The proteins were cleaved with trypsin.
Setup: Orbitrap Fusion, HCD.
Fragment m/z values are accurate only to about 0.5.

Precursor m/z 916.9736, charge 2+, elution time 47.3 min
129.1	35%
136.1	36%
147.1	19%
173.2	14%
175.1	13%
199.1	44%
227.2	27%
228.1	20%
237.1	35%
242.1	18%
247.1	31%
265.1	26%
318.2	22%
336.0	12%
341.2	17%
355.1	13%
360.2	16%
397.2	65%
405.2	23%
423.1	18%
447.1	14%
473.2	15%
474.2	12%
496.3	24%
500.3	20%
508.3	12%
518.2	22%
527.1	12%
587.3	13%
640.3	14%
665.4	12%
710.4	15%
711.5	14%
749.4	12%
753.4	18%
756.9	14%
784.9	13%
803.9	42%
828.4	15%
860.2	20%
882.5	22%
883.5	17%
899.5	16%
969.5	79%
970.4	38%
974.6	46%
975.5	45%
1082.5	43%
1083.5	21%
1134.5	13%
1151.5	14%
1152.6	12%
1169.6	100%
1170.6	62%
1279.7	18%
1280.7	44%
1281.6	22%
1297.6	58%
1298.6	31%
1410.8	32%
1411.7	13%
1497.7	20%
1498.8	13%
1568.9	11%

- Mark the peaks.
  y1 +K	147.1
y3 +HL	397.2
y4 +V	496.3
y6 +QE	753.4
y7 +E	882.5
y8 +S	969.5
y9 +L	1082.5
y10 +S	1169.6
y11 +Q	1297.6
y12 +L	1410.8
y13 +S	1497.7
y13++	749.4
y14 +A	1568.9
y14++	784.9
b2 +YT	265.1
b3 +A	336.0
b4 +S	423.1
y1-H2O	129.1
y2-H2O	242.1
y10-H2O	1151.5
y11-NH3	1280.7
y11-H2O++	640.3
b2-H2O	247.1
b3-H2O	318.2
b4-H2O	405.2
b5-H2O	518.2
a2	237.1
a5	508.3
y8 isotope	970.4
y9 isotope	1083.5
y10 isotope	1170.6
y11-NH3 isotope	1281.6
y11 isotope	1298.6
y12 isotope	1411.7
y13 isotope	1498.8

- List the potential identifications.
  YTASLQSLSEQEVHLK
Certainty: very high, 99%
Alternatives: none in contention

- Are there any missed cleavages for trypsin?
  Count: 0.